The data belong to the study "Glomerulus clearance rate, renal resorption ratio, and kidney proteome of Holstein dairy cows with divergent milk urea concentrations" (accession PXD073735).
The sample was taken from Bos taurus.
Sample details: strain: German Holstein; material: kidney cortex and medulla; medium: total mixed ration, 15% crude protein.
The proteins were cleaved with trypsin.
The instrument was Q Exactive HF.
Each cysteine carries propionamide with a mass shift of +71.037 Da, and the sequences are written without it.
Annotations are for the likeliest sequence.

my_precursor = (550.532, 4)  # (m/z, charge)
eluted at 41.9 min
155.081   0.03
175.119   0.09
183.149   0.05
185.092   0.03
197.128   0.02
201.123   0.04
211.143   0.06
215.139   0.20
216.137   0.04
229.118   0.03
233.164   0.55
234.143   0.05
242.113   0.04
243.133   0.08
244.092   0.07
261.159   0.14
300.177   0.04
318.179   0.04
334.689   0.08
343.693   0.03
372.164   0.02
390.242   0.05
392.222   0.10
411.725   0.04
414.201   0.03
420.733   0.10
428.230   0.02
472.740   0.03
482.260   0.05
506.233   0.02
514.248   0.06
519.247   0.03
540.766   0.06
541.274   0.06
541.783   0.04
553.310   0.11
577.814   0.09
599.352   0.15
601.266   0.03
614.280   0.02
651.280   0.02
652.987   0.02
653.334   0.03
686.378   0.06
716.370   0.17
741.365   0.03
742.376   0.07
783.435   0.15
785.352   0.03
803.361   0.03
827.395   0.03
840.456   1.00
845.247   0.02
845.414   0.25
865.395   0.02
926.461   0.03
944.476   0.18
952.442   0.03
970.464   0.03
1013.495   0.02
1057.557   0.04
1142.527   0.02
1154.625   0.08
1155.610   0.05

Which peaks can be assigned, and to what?
175.119 is y1 +R | 390.242 is y3 +SK | 553.310 is y4 +Y | 716.370 is y5 +Y | 845.414 is y6 +E | 944.476 is y7 +V | 472.740 is y7 2+ | 1057.557 is y8 +L | 1154.625 is y9 +P | 577.814 is y9 2+ | 652.987 is y16 3+ | 243.133 is b2 +LE | 1142.527 is b10 | 742.376 is b13 2+ +LVE | 827.395 is y6-H2O | 414.201 is y6-H2O 2+ | 926.461 is y7-H2O | 970.464 is y16-NH3 2+ | 514.248 is b9-H2O 2+ | 215.139 is a2 | 372.164 is int(AYH)

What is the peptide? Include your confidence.
LEAYHTQTTPLVEYYSKR [0.99]
Likely co-fragmented peptide: FIGPSPEVVR (2+), giving 261.159 is b2 | 318.179 is b3 | 599.352 is y5 | 686.378 is y6 | 783.435 is y7 | 840.456 is y8